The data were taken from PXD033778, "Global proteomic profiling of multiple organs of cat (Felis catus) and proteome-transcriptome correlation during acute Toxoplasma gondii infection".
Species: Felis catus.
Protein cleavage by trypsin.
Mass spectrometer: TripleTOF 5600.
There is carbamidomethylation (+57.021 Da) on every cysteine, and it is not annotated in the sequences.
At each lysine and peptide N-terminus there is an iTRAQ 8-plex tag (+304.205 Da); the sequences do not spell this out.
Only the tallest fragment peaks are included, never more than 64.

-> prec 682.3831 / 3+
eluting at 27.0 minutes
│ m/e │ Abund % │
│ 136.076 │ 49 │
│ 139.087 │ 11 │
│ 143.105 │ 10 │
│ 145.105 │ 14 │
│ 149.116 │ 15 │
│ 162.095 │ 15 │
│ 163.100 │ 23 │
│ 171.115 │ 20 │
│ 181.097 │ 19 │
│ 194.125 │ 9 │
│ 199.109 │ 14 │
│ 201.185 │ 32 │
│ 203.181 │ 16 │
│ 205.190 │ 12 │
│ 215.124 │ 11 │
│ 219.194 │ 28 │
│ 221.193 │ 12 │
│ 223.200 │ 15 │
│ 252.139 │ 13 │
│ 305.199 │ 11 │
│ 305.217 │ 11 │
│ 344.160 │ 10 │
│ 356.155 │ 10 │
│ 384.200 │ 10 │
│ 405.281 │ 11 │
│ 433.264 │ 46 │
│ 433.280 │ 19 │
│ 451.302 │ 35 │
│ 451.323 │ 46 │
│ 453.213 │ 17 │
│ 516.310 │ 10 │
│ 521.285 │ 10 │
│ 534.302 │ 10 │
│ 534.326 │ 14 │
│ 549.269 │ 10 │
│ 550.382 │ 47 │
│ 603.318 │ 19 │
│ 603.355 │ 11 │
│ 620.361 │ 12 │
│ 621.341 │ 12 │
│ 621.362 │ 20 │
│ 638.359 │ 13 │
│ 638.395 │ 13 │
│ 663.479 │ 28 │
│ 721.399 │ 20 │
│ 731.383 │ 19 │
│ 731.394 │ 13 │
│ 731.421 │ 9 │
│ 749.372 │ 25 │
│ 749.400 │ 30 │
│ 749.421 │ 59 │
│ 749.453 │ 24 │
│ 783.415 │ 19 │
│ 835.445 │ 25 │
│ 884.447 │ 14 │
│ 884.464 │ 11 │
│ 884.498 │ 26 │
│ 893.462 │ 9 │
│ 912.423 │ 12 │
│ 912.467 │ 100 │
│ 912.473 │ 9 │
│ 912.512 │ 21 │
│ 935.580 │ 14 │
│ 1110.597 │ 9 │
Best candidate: QTSQYPTANSLVK (secure, 99%)
Modifications: only the fixed ones
Formula: C76[13C]14H149N23[15N]2O28
Precursor error: -6.8 ppm
Share of listed intensity explained: 26%
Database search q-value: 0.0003
Observed mass: 2044.127 Da
Order not fixed by the main ion series: P6-T7, A8-S10
Peak identities: 451.323 -> y1 | 550.382 -> y2 | 663.479 -> y3 | 935.580 -> y6 | 433.264 -> b1 | 534.326 -> b2 | 621.341 -> b3 | 749.400 -> b4 | 912.473 -> b5 | 516.310 -> b2-H2O | 731.394 -> b4-H2O | 405.281 -> a1 | 136.076 -> imm(Y)